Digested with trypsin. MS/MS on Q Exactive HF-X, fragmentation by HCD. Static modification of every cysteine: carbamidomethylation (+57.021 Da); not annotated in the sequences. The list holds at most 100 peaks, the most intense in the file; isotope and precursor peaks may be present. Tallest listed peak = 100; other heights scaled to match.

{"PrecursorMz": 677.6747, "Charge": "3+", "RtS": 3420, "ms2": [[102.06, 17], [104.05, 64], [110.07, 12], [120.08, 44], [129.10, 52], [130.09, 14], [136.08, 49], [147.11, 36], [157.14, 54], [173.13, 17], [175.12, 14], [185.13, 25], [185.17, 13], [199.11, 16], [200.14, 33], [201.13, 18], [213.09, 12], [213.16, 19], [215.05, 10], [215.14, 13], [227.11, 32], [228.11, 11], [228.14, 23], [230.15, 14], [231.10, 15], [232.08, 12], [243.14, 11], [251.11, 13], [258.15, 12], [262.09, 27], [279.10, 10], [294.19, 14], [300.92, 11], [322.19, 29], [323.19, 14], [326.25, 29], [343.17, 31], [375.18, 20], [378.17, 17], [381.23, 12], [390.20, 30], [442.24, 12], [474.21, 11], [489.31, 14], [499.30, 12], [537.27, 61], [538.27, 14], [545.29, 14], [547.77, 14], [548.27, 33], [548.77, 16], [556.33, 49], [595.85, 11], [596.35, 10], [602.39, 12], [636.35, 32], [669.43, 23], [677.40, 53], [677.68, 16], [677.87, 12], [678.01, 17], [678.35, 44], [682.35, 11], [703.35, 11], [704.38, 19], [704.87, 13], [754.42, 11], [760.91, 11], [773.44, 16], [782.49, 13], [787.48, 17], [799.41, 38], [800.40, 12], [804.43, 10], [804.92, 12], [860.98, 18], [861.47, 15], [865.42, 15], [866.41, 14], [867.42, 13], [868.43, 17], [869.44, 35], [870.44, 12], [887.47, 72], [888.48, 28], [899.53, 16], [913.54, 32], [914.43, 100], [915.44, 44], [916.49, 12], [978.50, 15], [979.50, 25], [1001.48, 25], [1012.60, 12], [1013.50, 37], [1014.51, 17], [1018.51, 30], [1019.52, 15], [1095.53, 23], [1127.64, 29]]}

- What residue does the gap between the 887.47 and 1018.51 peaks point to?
  Gap 131.04: methionine (M), residue mass 131.04.

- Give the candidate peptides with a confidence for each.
  ALTKPDFNMVDYVFNEK, secure

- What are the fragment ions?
  147.11 y1, 390.20 y3, 537.27 y4, 636.35 y5, 799.41 y6, 914.43 y7, 1013.50 y8, 185.13 b2, 887.47 b8, 1018.51 b9, 129.10 y1-H2O, 130.09 y1-NH3, 258.15 y2-H2O, 1001.48 b9-NH3, 869.44 b15-H2O²⁺, 157.14 a2, 677.68 parent³⁺, 378.17 VDY internal, 442.24 TKPD internal, 474.21 PDFN internal, 102.06 Imm-E, 104.05 Imm-M, 120.08 Imm-F, 136.08 Imm-Y, 538.27 y4 M+1, 678.01 parent³⁺ M+1, 888.48 b8 M+1, 915.44 y7 M+1, 1014.51 y8 M+1

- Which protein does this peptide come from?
  Tyrosine decarboxylase (tdc, A0AAW8R8H0, Carnobacterium divergens), residues 496 to 512; number of other genes with the same peptide: 1.

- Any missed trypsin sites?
  Zero.

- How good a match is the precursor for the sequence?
  Calculated m/z 677.6679 implies an error of +10.0 ppm.

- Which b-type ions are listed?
  b2, b8 and b9.